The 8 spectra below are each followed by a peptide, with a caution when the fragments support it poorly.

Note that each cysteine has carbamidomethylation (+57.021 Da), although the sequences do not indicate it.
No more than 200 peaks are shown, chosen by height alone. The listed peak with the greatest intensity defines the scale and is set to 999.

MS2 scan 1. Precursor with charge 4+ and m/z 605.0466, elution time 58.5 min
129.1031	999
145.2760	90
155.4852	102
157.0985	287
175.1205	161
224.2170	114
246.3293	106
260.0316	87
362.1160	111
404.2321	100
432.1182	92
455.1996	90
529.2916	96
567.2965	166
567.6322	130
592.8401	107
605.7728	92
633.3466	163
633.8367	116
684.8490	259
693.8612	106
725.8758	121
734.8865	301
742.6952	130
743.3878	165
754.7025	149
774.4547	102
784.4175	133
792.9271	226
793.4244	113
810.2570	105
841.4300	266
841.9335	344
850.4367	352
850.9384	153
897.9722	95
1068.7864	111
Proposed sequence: no confident match

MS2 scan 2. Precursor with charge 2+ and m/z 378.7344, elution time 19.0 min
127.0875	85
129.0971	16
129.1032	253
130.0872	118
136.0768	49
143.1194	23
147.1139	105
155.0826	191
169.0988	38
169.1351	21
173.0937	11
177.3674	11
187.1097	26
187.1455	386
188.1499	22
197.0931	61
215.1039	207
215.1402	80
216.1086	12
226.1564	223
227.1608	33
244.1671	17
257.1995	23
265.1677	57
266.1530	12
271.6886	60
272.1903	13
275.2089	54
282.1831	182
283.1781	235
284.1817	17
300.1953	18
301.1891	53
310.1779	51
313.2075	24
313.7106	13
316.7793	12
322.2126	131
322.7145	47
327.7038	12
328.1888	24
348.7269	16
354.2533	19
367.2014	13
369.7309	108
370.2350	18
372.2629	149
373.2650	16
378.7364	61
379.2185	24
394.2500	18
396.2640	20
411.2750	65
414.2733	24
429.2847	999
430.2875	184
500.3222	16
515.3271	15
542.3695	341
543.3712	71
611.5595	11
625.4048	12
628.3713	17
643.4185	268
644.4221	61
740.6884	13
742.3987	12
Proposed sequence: (ac)-ATIGPKK
Conf.: 0.95
Mods: acetylation on the N-terminus; Precursor mass error: +0.1 ppm; Source protein: SWI/SNF complex subunit SMARCC2 (LOC113499562, A0A7E5W5W6); Location: 2-8
Fragment matches: y4 429.2847 | int. TI-CO 187.1455 | y5 542.3695 | y6 643.4185 | y1-H2O 129.1032 | int. GPK 283.1781 | int. PK 226.1564 | b2 215.1039 | int. GP 155.0826 | y4 isotope 430.2875 | y3 372.2629 | y6^2 322.2126 | y1-NH3 130.0872 | p-H2O^2 369.7309 | y1 147.1139 | int. GP-CO 127.0875 | int. TI 215.1402 | y5 isotope 543.3712 | y4-H2O 411.2750 | y6 isotope 644.4221 | p^2 378.7364 | b2-H2O 197.0931 | y5^2 271.6886 | y2 275.2089 | b3-H2O 310.1779 | y6^2 isotope 322.7145 | int. PK isotope 227.1608 | a2 187.1097 | y6-H2O^2 313.2075 | b3 328.1888 | y2-H2O 257.1995 | int. TI-CO isotope 188.1499 | int. IGPK 396.2640 | y3-H2O 354.2533 | a3 300.1953 | p-H2O^2 isotope 370.2350 | int. GPK isotope 284.1817 | y3 isotope 373.2650 | b4-H2O 367.2014 | y6-H2O^2 isotope 313.7106 | y5^2 isotope 272.1903 | b2 isotope 216.1086 | y6-H2O 625.4048

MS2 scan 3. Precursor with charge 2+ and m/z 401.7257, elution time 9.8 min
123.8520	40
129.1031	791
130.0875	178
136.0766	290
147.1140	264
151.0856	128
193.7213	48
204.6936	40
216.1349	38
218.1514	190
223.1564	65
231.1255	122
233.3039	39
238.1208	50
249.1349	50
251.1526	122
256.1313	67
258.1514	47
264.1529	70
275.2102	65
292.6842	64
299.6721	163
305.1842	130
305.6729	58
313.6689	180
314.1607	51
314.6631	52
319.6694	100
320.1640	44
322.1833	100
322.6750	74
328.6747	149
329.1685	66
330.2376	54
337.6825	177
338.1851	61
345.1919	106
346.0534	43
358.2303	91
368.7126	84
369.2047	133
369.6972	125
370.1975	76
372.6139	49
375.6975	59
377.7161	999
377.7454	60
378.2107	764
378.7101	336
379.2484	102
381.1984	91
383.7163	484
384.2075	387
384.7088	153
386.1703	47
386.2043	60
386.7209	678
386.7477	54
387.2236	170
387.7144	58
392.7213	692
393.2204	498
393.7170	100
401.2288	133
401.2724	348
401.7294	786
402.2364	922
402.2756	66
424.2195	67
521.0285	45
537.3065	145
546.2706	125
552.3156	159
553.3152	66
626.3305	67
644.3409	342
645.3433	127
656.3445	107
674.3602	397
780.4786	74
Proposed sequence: unknown

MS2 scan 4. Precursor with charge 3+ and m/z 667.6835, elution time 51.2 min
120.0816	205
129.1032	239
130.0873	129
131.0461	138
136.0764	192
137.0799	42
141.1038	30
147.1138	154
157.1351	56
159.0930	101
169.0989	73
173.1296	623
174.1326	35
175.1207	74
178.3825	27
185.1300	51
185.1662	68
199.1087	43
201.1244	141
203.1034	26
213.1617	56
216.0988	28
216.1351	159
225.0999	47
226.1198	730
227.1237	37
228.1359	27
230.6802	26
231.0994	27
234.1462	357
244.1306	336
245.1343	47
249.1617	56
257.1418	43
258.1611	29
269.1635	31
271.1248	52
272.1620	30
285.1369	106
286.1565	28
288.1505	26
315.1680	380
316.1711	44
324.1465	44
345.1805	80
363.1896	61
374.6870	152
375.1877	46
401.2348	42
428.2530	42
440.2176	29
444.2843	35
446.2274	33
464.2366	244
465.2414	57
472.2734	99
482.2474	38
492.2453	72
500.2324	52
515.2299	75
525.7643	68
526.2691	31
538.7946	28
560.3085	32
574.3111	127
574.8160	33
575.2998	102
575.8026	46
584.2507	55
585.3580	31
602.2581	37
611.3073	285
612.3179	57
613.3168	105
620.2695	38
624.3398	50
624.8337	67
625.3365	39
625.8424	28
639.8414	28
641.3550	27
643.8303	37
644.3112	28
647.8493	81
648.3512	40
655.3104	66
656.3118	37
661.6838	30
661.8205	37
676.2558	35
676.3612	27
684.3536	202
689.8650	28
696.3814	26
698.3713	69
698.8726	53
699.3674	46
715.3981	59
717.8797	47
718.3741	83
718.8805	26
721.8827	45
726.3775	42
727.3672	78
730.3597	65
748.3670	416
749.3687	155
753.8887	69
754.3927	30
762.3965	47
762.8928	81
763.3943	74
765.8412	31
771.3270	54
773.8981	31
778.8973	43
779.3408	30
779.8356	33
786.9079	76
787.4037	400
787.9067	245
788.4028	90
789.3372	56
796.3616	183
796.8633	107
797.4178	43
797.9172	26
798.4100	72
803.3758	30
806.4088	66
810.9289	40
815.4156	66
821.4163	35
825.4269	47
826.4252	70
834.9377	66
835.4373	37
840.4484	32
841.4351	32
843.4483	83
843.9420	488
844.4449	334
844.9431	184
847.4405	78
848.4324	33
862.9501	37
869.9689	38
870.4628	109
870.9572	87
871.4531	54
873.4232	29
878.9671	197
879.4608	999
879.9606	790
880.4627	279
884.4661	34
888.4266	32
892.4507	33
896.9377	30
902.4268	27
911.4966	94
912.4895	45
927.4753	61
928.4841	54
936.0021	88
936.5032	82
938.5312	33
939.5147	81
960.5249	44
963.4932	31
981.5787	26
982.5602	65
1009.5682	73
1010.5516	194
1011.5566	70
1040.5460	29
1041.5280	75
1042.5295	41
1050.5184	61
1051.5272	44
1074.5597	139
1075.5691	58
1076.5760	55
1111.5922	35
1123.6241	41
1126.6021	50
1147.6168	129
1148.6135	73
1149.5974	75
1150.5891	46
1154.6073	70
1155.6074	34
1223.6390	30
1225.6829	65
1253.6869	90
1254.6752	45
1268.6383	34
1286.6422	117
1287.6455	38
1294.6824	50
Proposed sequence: not identified

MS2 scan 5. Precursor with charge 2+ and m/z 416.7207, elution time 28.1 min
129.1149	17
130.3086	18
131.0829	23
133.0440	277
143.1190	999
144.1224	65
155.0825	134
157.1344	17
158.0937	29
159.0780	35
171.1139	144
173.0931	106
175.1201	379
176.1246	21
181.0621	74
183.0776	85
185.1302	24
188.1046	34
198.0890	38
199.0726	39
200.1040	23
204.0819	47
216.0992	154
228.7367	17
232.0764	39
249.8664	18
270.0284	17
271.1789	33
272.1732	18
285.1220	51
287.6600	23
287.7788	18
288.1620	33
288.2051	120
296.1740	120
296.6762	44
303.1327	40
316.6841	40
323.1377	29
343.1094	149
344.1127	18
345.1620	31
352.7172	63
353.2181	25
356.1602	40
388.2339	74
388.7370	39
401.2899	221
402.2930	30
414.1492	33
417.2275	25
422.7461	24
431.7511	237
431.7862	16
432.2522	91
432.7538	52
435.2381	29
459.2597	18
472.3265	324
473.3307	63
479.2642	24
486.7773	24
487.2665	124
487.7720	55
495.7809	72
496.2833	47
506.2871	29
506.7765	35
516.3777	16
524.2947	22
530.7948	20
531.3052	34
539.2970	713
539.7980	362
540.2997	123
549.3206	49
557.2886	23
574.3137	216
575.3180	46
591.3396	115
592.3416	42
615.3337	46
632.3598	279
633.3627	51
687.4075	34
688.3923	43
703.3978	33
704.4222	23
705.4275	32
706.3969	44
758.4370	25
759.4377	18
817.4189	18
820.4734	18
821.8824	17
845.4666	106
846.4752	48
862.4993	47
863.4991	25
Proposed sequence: EACALLR
Conf.: 0.98
Mods: only the fixed ones; Precursor mass error: -0.5 ppm
Fragment matches: y1 175.1201 | y4 472.3265 | y5 632.3598 | immonium C(cam) 133.0440 | y3 401.2899 | b3-H2O 343.1094 | y2 288.2051 | a2 173.0931 | b2-H2O 183.0776 | y4 isotope 473.3307 | y5 isotope 633.3627 | y5-NH3 615.3337 | y5^2 316.6841 | b4-H2O 414.1492 | y2-NH3 271.1789 | y6 703.3978 | int. CAL 345.1620 | y3 isotope 402.2930 | y1-NH3 158.0937 | y1 isotope 176.1246 | b3-H2O isotope 344.1127 | immonium R 129.1149

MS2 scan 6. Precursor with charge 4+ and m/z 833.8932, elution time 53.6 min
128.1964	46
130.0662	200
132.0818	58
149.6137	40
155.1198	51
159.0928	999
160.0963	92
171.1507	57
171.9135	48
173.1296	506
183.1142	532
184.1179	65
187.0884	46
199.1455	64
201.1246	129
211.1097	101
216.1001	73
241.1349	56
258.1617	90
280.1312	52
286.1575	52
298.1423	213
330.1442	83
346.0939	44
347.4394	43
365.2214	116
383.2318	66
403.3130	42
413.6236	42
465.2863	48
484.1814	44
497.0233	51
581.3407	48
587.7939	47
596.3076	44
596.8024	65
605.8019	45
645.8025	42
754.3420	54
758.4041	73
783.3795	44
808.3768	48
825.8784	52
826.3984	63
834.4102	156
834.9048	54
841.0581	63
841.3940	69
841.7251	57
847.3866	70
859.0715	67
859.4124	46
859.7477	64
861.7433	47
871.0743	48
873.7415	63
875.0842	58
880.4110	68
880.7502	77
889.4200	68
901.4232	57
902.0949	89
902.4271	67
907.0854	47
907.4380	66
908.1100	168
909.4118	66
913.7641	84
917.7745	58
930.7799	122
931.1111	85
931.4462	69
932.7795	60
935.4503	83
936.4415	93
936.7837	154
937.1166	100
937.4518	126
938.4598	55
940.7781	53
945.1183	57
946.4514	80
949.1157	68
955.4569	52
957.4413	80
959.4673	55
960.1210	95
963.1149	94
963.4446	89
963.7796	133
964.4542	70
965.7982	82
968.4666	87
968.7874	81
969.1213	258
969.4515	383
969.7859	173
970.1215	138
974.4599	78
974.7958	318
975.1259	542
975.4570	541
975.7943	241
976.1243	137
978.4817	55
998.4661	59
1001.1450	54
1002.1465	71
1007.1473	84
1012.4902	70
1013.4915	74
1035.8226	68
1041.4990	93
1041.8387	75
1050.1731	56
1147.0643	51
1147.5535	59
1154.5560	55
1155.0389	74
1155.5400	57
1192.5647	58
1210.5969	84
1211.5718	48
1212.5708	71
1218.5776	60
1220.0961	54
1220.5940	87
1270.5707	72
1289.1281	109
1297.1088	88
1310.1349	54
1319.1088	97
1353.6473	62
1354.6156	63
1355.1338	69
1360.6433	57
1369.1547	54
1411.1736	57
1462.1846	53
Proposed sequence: unidentified

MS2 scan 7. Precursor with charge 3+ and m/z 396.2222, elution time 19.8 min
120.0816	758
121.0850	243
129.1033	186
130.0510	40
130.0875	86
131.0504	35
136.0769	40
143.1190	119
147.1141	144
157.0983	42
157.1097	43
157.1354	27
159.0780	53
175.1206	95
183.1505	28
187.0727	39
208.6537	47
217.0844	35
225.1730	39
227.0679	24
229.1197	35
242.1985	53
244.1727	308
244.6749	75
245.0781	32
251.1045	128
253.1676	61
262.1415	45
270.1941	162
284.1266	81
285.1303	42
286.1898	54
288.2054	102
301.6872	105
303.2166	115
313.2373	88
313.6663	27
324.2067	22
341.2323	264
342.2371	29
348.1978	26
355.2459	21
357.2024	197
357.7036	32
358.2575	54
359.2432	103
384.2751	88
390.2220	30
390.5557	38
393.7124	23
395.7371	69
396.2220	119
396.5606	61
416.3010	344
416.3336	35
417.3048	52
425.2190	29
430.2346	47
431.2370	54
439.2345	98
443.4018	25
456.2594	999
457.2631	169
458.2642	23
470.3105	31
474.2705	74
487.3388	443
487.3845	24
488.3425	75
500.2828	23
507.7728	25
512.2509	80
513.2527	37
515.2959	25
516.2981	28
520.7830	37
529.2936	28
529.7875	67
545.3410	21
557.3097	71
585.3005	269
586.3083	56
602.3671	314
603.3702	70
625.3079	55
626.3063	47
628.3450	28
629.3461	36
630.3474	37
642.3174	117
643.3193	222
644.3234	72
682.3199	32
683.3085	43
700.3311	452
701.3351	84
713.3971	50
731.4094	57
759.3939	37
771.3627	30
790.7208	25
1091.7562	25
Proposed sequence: RLADEDALRK
Conf.: 0.98
Mods: none; Precursor mass error: -1.5 ppm; Source protein: E3 ubiquitin protein ligase (LOC113491748, A0A7E5V8V6); Location: 613-622
Fragment matches: b4 456.2594 | b6 700.3311 | y4 487.3388 | y3 416.3010 | y5 602.3671 | y4^2 244.1727 | b5 585.3005 | b3 341.2323 | y6-H2O^2 357.2024 | y1-H2O 129.1033 | b4 isotope 457.2631 | b2 270.1941 | y1 147.1141 | y2 303.2166 | y5^2 301.6872 | b4-NH3 439.2345 | a3 313.2373 | y1-NH3 130.0875 | b6 isotope 701.3351 | y4^2 isotope 244.6749 | y4 isotope 488.3425 | a5 557.3097 | y5 isotope 603.3702 | b2-NH3 253.1676 | y6 731.4094 | b5 isotope 586.3083 | y2-NH3 286.1898 | a2 242.1985 | int. AD-CO 159.0780 | y3 isotope 417.3048 | y6-H2O 713.3971 | y3^2 208.6537 | b6-NH3 683.3085 | int. AD 187.0727 | p-H2O^3 isotope 390.5557 | b9^2 520.7830 | int. DE-CO 217.0844 | y6-H2O^2 isotope 357.7036 | int. DE 245.0781 | b6-H2O 682.3199 | y4-NH3 470.3105 | p-H2O^3 390.2220 | b7 771.3627 | b3 isotope 342.2371 | int. DE-H2O 227.0679 | b4 2nd isotope 458.2642 | b3-NH3 324.2067

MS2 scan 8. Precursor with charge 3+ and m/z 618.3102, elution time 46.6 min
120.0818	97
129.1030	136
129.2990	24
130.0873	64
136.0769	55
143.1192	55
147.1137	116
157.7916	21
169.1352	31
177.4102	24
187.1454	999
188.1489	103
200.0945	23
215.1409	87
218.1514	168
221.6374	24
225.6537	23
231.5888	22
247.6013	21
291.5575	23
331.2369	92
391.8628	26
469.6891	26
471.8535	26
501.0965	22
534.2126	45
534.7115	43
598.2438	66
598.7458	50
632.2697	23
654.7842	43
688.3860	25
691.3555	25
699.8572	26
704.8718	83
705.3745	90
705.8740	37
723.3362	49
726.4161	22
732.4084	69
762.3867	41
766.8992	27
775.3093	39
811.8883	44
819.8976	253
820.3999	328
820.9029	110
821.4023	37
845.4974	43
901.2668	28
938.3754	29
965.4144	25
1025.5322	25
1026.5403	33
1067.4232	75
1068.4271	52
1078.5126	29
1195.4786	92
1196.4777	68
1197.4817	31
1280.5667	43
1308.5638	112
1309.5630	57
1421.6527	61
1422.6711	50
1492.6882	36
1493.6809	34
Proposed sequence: unknown

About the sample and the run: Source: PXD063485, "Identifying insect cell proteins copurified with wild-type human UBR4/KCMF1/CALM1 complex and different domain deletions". Taxon: Trichoplusia ni. Recorded for this sample: strain: High Five cells; material: purified recombinant human UBR4/KCMF1/CALM1 complex with copurified insect proteins; extract: HisTrap affinity and size-exclusion purification. Digested with trypsin. These are HCD spectra acquired on Orbitrap Exploris 480.